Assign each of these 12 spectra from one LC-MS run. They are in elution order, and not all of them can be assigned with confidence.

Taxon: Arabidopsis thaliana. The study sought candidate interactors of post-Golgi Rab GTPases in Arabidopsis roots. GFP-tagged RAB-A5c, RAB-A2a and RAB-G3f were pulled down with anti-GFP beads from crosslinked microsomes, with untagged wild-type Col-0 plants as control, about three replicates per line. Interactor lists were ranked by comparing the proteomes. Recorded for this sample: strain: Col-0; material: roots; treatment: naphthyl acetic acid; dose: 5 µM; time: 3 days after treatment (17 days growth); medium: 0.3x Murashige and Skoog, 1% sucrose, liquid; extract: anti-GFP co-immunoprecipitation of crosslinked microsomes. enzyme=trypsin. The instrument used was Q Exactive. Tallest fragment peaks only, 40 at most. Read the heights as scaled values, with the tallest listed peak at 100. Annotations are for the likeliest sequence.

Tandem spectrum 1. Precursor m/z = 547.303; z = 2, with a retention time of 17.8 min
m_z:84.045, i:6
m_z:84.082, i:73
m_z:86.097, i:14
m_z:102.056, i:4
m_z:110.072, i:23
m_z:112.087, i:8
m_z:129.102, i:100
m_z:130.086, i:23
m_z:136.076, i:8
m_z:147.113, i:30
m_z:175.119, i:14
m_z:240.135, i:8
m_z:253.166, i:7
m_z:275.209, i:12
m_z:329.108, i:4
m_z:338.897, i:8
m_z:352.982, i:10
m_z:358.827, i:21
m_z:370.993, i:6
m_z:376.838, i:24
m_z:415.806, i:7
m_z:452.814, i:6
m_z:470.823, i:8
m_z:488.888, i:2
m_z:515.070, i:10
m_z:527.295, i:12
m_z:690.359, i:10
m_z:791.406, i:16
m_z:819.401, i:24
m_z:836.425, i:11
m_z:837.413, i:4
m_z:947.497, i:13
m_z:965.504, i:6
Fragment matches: immonium E-18 (84.05); immonium K-17 (84.08); immonium L/I (86.10); immonium E (102.06); immonium R-17 (112.09); y1-18 (129.10); y1-17 (130.09); immonium Y (136.08); y1 (147.11); b2-17 (253.17); y2 (275.21); b4 (527.30); b5 (690.36); a6 (791.41); b6 (819.40); b7 (947.50)
Peptide matches:
1) IRQEYEKK (prob. 85%)
Bond coverage: 4 of 7
Measured neutral mass: 1092.591 Da
Residues the ladder does not order: I1-E4

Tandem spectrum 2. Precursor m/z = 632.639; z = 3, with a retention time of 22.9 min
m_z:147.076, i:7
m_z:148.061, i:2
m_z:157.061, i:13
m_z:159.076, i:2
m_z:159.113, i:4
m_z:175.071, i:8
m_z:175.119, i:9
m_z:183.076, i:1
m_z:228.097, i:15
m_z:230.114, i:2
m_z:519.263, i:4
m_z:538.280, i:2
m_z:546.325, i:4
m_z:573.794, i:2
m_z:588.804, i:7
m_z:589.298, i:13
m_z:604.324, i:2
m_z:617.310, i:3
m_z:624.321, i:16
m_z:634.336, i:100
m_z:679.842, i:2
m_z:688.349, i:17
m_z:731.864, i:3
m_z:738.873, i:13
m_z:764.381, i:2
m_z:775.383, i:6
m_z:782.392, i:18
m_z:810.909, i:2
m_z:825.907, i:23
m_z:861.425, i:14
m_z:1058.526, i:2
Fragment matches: no assignments
Peptide matches: unidentified
Measured neutral mass: 1894.895 Da

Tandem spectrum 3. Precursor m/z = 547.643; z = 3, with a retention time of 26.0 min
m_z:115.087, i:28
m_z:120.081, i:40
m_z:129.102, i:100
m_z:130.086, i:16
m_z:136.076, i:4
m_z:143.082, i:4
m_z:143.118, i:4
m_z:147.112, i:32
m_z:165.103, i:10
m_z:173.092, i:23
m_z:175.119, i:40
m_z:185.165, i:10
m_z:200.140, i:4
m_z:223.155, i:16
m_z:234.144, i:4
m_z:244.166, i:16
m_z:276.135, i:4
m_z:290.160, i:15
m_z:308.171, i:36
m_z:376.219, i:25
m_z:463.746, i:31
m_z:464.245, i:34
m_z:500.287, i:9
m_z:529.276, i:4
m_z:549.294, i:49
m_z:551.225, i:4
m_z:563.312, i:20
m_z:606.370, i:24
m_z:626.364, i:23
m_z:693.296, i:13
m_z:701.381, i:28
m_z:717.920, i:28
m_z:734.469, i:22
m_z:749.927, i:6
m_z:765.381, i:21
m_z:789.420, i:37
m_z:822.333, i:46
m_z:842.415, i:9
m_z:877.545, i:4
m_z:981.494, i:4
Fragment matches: a2 (115.09); y1-18 (129.10); y1-17 (130.09); b2 (143.08); y1 (147.11); y2 (234.14); y14^3 (500.29); y7-64 (701.38); y14-64^2 (717.92); y14^2 (749.93); y7 (765.38)
Peptide matches:
1) AAPARPIAKPLM(ox)SSSK (prob. 90%)
Bond coverage: 4 of 15
Measured neutral mass: 1639.907 Da
Residues the ladder does not order: P3-K9, P10-S14

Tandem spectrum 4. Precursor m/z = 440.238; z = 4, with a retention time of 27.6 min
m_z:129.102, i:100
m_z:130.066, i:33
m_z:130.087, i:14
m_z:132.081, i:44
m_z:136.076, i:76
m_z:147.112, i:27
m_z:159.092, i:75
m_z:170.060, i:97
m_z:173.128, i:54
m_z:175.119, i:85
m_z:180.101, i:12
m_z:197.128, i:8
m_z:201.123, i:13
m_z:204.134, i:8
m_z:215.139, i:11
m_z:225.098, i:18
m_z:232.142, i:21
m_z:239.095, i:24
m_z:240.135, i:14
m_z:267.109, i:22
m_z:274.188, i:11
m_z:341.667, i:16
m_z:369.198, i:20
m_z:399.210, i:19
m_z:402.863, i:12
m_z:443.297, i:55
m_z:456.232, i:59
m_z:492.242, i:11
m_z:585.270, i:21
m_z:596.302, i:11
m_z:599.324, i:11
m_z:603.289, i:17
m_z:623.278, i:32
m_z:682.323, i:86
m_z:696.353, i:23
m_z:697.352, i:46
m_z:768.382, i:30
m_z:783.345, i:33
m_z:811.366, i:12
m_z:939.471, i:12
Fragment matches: no assignments
Peptide matches: unassigned
Measured neutral mass: 1756.923 Da

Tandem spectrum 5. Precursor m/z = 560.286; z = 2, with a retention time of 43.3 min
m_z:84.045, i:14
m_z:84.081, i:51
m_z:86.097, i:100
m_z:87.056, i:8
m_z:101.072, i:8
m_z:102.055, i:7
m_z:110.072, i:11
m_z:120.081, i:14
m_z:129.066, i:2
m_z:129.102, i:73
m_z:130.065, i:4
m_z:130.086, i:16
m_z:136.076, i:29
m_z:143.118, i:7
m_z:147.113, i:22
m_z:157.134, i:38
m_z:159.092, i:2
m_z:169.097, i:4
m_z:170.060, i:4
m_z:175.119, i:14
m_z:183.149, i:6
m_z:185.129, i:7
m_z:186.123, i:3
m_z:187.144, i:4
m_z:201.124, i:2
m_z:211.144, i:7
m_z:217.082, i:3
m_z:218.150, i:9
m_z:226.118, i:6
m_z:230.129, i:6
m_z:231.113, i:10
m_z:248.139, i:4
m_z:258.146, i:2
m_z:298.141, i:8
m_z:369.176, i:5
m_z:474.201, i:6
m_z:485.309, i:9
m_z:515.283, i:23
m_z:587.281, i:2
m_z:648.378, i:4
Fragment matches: no assignments
Peptide matches: no confident match
Measured neutral mass: 1118.557 Da

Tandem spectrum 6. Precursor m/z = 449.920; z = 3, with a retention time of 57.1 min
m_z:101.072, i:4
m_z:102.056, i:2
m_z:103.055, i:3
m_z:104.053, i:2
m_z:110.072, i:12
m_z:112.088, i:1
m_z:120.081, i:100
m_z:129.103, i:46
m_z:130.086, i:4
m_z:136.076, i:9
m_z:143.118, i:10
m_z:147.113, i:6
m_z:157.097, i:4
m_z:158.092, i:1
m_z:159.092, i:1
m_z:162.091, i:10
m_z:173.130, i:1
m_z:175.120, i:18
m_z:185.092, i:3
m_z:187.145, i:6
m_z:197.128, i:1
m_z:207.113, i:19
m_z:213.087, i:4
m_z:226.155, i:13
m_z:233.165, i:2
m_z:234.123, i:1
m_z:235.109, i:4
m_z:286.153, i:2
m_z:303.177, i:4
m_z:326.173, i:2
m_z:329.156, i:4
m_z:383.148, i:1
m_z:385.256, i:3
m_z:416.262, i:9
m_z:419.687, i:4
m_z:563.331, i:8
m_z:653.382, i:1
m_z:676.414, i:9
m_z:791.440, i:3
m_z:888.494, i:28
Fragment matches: immonium Q (101.07); immonium R-17 (112.09); immonium F (120.08); internal SP-28 (157.10); y1-17 (158.09); y1 (175.12); internal SP (185.09); a2 (207.11); internal PD (213.09); internal PK (226.16); b2 (235.11); y2-17 (286.15); y2 (303.18); internal PDI (326.17); y3 (416.26); y4 (563.33); y5 (676.41); y6 (791.44); y7 (888.49)
Peptide matches:
1) FSPKPDIFLQR (prob. 99%)
Bond coverage: 8 of 10
From protein: Phosphatidylinositol-3-phosphatase SAC1 (SAC1, Q7XZU3)
Measured neutral mass: 1346.738 Da
Residues the ladder does not order: F1-S2, P3-K4

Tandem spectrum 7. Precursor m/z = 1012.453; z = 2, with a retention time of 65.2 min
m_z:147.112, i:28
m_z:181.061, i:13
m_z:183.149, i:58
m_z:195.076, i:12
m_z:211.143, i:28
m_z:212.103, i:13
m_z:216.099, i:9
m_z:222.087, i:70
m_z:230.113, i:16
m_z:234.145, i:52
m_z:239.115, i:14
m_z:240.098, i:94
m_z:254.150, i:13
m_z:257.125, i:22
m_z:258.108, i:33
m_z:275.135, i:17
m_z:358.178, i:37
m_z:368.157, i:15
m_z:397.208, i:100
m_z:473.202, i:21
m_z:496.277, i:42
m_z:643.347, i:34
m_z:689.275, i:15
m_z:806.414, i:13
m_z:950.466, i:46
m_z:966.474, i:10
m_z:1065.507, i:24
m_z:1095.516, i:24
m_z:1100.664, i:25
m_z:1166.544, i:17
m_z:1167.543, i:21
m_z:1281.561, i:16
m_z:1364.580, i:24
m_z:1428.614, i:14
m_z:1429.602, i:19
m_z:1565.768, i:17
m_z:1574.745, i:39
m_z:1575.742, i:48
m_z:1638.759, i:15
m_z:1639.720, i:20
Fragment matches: no assignments
Peptide matches: no peptide assigned
Measured neutral mass: 2022.891 Da

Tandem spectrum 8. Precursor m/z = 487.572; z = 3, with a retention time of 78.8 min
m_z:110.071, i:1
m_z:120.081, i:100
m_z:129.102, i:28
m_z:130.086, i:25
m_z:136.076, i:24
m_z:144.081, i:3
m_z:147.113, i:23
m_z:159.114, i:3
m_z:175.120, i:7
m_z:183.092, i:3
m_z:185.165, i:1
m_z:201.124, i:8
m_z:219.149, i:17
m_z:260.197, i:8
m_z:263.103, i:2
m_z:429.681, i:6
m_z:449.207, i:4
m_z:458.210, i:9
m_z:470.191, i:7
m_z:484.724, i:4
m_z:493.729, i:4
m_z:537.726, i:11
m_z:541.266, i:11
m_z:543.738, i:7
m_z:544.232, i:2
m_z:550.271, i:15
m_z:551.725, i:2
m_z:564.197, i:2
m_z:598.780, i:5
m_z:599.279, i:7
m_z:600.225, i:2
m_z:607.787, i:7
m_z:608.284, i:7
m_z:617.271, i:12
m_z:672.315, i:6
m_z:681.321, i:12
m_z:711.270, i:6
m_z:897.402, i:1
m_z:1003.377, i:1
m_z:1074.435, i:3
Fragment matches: no assignments
Peptide matches: not identified
Measured neutral mass: 1459.694 Da

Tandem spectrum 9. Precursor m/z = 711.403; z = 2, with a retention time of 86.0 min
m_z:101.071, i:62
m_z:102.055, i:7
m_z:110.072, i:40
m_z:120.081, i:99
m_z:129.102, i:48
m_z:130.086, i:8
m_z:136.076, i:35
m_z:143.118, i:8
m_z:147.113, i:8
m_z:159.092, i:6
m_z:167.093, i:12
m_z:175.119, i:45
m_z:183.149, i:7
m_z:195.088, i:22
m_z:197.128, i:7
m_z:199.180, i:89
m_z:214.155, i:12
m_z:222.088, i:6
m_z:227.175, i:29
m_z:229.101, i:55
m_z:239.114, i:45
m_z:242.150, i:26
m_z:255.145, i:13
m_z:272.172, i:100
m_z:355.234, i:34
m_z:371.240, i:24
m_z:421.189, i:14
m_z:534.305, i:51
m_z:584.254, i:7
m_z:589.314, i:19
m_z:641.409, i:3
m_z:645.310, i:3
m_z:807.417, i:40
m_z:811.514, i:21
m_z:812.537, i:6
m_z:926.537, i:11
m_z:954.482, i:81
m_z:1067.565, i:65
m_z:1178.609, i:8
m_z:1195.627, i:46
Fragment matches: no assignments
Peptide matches: unidentified
Measured neutral mass: 1420.791 Da

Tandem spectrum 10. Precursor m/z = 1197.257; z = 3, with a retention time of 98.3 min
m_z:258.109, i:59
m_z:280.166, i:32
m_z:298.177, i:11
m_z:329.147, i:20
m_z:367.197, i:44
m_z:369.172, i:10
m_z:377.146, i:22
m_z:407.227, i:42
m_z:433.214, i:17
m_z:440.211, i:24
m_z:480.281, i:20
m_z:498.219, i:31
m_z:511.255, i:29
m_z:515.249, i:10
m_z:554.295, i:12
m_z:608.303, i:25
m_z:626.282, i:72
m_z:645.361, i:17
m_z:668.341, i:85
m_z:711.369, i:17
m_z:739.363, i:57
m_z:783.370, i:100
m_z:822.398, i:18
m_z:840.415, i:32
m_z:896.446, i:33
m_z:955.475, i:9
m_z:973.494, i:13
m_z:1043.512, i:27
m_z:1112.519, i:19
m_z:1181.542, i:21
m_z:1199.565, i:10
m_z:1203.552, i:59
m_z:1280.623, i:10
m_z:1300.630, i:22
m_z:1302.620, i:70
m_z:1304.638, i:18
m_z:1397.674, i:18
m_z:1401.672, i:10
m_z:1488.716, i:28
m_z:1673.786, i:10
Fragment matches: no assignments
Peptide matches: unassigned
Measured neutral mass: 3588.749 Da

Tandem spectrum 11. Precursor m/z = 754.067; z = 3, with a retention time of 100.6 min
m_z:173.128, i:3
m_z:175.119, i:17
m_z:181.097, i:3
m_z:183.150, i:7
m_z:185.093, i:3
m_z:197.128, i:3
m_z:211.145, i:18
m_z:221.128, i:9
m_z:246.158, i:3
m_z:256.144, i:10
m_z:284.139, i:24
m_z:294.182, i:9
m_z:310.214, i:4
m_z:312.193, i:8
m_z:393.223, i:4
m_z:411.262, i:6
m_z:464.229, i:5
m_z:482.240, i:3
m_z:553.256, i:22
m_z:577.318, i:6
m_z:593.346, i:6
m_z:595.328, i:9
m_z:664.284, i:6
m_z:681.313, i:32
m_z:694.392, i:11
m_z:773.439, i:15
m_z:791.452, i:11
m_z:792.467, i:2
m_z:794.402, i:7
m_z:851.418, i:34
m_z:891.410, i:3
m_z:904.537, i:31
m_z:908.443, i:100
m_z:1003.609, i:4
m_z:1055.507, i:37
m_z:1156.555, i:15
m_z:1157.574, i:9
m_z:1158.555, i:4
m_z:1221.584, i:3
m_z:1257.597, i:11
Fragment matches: no assignments
Peptide matches: no peptide assigned
Measured neutral mass: 2259.179 Da

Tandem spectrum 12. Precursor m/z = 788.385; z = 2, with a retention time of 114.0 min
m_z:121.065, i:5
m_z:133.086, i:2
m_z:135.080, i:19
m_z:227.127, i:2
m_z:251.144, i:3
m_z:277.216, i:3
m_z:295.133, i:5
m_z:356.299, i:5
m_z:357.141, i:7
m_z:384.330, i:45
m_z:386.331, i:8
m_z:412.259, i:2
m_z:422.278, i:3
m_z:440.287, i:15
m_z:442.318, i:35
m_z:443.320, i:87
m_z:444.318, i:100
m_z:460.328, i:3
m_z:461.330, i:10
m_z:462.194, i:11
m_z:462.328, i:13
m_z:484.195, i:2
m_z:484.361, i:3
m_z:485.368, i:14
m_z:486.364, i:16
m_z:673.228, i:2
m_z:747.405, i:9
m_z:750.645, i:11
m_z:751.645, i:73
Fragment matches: no assignments
Peptide matches: unassigned
Measured neutral mass: 1574.755 Da